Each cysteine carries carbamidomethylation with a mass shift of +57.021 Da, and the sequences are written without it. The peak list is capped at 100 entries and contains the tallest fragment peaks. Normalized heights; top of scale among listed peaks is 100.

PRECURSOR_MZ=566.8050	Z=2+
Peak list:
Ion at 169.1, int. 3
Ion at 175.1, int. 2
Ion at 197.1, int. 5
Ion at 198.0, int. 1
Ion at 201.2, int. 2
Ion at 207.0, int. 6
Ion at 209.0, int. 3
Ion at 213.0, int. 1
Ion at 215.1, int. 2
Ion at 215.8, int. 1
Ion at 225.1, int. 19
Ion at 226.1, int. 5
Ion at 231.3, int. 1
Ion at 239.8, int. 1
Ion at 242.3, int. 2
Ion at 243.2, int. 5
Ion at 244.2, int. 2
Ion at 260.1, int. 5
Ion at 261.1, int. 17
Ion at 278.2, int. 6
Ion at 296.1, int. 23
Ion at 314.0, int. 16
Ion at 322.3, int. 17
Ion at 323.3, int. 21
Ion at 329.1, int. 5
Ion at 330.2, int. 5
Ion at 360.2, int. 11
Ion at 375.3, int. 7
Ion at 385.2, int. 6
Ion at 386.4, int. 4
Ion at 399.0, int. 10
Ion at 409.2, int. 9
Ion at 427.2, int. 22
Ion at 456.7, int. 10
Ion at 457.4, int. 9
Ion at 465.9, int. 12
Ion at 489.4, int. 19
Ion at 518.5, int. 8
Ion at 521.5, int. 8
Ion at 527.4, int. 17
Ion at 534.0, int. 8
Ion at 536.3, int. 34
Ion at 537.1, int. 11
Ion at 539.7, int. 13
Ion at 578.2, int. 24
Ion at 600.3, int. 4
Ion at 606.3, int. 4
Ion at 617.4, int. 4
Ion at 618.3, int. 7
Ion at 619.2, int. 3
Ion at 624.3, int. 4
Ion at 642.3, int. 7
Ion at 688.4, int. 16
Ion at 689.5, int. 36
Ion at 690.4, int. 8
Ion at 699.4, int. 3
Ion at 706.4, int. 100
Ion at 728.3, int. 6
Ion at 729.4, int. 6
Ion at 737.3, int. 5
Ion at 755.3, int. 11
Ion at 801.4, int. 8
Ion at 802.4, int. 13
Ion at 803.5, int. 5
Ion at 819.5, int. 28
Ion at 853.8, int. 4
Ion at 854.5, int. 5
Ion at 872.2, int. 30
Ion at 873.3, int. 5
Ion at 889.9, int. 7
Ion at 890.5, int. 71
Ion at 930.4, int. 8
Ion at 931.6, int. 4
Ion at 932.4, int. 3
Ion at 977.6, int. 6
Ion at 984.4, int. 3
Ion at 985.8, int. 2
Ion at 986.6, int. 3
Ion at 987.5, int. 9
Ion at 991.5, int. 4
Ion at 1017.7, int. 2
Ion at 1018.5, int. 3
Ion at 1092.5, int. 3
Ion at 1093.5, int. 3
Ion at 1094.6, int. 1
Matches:
#1 (ac)-LSAIQSMVNK - fairly confident
Mods: acetylation on the N-terminus | Monoisotopic mass: 1131.5958 Da | Precursor error: -0.3 ppm | Share of listed intensity explained: 54% | Bond coverage: 9 of 9 | Neutral mass: 1131.595 Da
Fragment ions:
- y2, 261.1
- y3, 360.2
- y5, 578.2
- y6, 706.4
- y7, 819.5
- y8, 890.5
- y9, 977.6
- y9++, 489.4
- b3, 314.0
- b4, 427.2
- b6, 642.3
- b8, 872.2
- b9, 986.6
- y6-H2O, 688.4
- y7-H2O, 801.4
- y7-NH3, 802.4
- b2-H2O, 225.1
- b3-H2O, 296.1
- b4-H2O, 409.2
- b6-H2O, 624.3
- b7-H2O, 755.3
- b8-H2O, 854.5
- a2, 215.1
- y7-NH3 13C, 803.5
- b8 13C, 873.3

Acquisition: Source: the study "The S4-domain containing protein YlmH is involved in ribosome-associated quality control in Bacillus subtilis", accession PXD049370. The sample was taken from Bacillus subtilis subsp. subtilis str. 168. Conditions of this sample: strain: 168; material: cells; medium: LB; extract: anti-FLAG affinity pull-down, in-gel tryptic digest. Protease used: trypsin. Spectrometer: Q Exactive Plus. Fragments were measured at unit resolution, so match them within 0.5 m/z.